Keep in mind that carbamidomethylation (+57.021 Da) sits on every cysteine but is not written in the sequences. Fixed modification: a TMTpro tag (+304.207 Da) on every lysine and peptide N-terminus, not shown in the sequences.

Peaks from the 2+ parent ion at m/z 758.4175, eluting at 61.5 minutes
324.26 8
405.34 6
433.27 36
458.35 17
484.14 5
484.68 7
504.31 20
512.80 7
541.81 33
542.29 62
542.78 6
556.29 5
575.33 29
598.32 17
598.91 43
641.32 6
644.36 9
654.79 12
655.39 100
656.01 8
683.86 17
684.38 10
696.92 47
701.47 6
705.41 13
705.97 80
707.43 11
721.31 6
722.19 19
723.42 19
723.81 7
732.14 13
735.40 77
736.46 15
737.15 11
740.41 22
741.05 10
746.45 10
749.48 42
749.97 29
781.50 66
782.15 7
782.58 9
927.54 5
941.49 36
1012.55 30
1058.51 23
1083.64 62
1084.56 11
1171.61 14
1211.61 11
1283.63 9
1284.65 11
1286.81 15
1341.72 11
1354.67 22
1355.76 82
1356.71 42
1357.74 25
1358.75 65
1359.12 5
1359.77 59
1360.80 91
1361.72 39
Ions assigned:
| m/z | ion |
|---|---|
| 458.35 | y_4 |
| 684.38 | y_6 +PE |
| 781.50 | y_7 +P |
| 941.49 | y_8 +C |
| 1012.55 | y_9 +A |
| 1083.64 | y_10 +A |
| 542.29 | y_10++ |
| 433.27 | b_1 +Q |
| 504.31 | b_2 +A |
| 575.33 | b_3 +A |
| 735.40 | b_4 +C |
| 1058.51 | b_7 +PPE |
| 1171.61 | b_8 +L |
| 1284.65 | b_9 +L |
| 1341.72 | b_10 +G |
| 405.34 | a_1 |
| 707.43 | a_4 |
| 749.48 | prec-H2O++ |
| 736.46 | b_4 13C |
| 1084.56 | y_10 13C |
Assignment: QAACPPELLGR (99%)
PTMs: only the fixed ones | Formula: C59[13C]7H111N17[15N]2O19S | Bonds covered: 9 of 10 | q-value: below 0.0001 | Protein match: Major facilitator superfamily MFS_1 (KY5_0290, A0A291Q1E1) | Location: 345-355 | Observed mass: 1514.820 Da | Order not fixed by the main ion series: P6-E7

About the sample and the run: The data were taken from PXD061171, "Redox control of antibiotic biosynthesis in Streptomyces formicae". The biological source of the sample is Streptomyces formicae. Sample details: material: whole-cell biomass; medium: SFM agar; time: 5 days growth. Proteolysis: trypsin. Fragmentation by CID; spectra measured on Orbitrap Eclipse. Low-resolution MS/MS; allow 0.5 m/z on fragment masses.